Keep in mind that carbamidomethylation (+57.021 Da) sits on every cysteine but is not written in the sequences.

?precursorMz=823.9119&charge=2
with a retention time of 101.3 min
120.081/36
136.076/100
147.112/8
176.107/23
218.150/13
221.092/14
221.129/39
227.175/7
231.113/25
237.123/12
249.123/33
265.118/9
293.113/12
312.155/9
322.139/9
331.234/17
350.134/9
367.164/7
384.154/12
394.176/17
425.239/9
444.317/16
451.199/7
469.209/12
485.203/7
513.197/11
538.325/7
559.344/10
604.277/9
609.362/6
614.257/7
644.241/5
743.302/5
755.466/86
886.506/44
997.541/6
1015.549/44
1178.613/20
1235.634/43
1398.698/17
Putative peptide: FTYGYEMPVDILAK - 99%
Mods: none | Molecular formula: C78H115N15O22S | Matched intensity: 94% | Bond coverage: 11 of 13 | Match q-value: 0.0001 | Observed mass: 1645.809 Da
Explained peaks: immonium Y = 136.08 | y7 = 755.47 | y9 = 1015.55 | y8 = 886.51 | y11 = 1235.63 | a2 = 221.13 | immonium F = 120.08 | b2 = 249.12 | b2-H2O = 231.11 | y10 = 1178.61 | y12 = 1398.70 | b3-H2O = 394.18 | y3 = 331.23 | y4 = 444.32 | int(YG) = 221.09 | y2 = 218.15 | b4 = 469.21 | int(YE) = 293.11 | int(TY-CO) = 237.12 | int(YGY) = 384.15 | int(YGYE) = 513.20 | y5 = 559.34 | int(TY) = 265.12 | int(GYE) = 350.13 | int(PVD) = 312.16 | int(PVDI) = 425.24 | int(TYG) = 322.14 | y1 = 147.11 | int(PVDIL) = 538.33 | int(TYGY) = 485.20 | b4-H2O = 451.20 | b5-H2O = 614.26 | int(IL) = 227.18 | y9-H2O = 997.54 | int(PVDILA) = 609.36 | b6-H2O = 743.30

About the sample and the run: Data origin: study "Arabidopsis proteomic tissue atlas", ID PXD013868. Organism(s): Arabidopsis thaliana. Experimental condition: strain: Columbia-0; genotype: wild type. Cleavage enzyme: trypsin. Tandem mass spectra were obtained on Q Exactive HF by means of HCD fragmentation.